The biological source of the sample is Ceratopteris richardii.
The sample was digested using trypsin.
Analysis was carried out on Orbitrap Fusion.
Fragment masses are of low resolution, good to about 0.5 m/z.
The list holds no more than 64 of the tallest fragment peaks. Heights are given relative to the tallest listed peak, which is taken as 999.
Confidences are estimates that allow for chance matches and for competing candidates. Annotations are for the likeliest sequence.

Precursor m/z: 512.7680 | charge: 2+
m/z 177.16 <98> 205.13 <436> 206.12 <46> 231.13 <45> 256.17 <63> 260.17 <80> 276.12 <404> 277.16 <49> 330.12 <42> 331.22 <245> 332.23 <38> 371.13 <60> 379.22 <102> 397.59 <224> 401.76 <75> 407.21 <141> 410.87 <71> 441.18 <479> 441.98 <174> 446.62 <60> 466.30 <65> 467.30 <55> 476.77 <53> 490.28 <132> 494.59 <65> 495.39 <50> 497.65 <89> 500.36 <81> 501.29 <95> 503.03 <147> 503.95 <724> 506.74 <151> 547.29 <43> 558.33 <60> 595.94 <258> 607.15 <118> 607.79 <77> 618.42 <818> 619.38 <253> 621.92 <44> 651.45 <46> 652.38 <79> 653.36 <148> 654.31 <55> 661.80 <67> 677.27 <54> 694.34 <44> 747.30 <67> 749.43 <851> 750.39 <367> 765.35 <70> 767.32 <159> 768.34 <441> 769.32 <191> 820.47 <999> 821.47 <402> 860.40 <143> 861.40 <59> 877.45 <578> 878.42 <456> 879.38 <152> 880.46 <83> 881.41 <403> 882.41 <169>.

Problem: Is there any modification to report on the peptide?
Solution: No modifications to list.

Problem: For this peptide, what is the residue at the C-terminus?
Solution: Residue: lysine (K).

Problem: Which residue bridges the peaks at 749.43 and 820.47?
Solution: Difference 71.04, in line with alanine (A) (residue mass 71.04).

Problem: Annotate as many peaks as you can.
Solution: y2 +IK = 260.17, y3 +A = 331.22, y5 +TW = 618.42, y6 +M = 749.43, y7 +A = 820.47, y7²⁺ = 410.87, y8 +G = 877.45, b2 +FG = 205.13, b3 +A = 276.12, b4 +M = 407.21, b6 +TW = 694.34, b7 +A = 765.35, y4-NH3 = 500.36, b5-H2O = 490.28, b7-H2O = 747.30, a2 = 177.16, a4 = 379.22, b8-H2O or y8-NH3 = 860.40, prec-H2O²⁺ = 503.95, y5 M+1 = 619.38, y6 M+1 = 750.39, y7 M+1 = 821.47

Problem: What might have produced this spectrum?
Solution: FGAMTWAIK
ID confidence: confident